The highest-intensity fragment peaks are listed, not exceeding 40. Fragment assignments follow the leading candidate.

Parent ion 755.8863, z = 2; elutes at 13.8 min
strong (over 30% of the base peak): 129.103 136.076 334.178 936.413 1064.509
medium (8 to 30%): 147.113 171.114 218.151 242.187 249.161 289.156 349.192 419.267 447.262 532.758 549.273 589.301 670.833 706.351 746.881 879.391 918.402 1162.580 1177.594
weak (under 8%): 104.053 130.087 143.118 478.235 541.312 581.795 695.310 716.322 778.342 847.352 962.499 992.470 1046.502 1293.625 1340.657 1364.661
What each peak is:
- 147.113: y1 +K
- 218.151: y2 +A
- 349.192: y3 +M
- 478.235: y4 +E
- 549.273: y5 +A
- 778.342: y7 +ND
- 879.391: y8 +T
- 936.413: y9 +G
- 1064.509: y10 +K
- 532.758: y10++
- 1177.594: y11 +I
- 589.301: y11++
- 1340.657: y12 +Y
- 670.833: y12++
- 706.351: y13++ +A
- 171.114: b2 +VA
- 334.178: b3 +Y
- 447.262: b4 +I
- 962.499: b9
- 1162.580: b11 +AE
- 581.795: b11++
- 1293.625: b12 +M
- 1364.661: b13 +A
- 129.103: y1-H2O
- 130.087: y1-NH3
- 918.402: y9-H2O
- 1046.502: y10-H2O
- 143.118: a2
- 419.267: a4
- 746.881: parent-H2O++
- 242.187: int IK
- 104.053: imm. M
- 136.076: imm. Y
Peptide candidates:
#1 VAYIKGTNDAEMAK	99%
Modified residues: none | Formula: C65H107N17O22S | Theoretical neutral mass: 1509.7497 Da | Precursor error: +5.5 ppm | Matched intensity: 93% | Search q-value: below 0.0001 | Neutral mass: 1509.758 Da | Stretches of unproven order: N8-D9

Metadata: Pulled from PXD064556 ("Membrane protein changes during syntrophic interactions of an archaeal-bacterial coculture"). The study covers Nitratidesulfovibrio vulgaris str. Hildenborough and Methanococcus maripaludis S2. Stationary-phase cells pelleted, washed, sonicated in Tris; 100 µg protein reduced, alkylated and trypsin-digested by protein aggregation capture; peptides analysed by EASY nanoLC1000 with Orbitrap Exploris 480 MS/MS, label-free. Conditions of this sample: material: whole cells; medium: CCMA medium, anaerobic, 37 °C; time: stationary phase. Cleavage enzyme: trypsin. Instrument and fragmentation method: Orbitrap Exploris 480, HCD.